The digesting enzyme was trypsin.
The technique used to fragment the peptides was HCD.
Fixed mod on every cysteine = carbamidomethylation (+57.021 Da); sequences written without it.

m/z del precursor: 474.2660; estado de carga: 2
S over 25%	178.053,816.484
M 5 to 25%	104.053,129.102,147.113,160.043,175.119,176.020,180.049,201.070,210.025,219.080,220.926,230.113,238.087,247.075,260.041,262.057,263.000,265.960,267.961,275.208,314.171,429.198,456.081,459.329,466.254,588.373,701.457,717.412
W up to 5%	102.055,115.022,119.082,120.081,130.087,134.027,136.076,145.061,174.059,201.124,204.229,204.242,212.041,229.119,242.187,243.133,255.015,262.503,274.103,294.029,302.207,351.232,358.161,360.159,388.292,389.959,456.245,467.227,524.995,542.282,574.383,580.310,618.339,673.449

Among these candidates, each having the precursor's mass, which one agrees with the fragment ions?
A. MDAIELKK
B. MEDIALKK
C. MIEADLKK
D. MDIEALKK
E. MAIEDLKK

D, which is MDIEALKK.

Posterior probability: 99%
Fragment annotation: 102.06 immonium E, 104.05 immonium M, 129.10 y(1)-H2O, 130.09 y(1)-NH3, 147.11 y(1), 219.08 a(2), 247.08 b(2), 275.21 y(2), 314.17 internal-IEA, 351.23 y(6)(2+), 358.16 internal-DIE, 360.16 b(3), 388.29 y(3), 429.20 internal-DIEA, 459.33 y(4), 588.37 y(5), 701.46 y(6), 816.48 y(7)